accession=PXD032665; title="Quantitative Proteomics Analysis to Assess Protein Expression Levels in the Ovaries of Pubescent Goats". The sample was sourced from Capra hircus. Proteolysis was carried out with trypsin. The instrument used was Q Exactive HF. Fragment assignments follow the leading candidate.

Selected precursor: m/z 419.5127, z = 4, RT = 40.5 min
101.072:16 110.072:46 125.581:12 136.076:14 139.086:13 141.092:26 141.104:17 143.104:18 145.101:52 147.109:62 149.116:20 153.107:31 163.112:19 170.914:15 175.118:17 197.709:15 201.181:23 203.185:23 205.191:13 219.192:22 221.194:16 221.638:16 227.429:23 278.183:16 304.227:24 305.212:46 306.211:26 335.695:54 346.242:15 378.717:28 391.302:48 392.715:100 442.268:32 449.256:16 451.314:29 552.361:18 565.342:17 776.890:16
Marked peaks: imm(H) (110.07); b1(2+) (221.64); b2(2+) (278.18); intact tag (305.21); b3(2+) (335.70); b4(2+) (392.72); b1 (442.27); b5(2+) (449.26); y1 (451.31); y2 (552.36)
Putative IDs:
1. (+304.21)-HLDNLLLTK(+304.21) [99%]
Calculated mass: 1674.0290 Da
Mass error: -4.3 ppm
Cleavages seen: 7 of 8
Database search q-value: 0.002
Precursor neutral mass: 1674.022 Da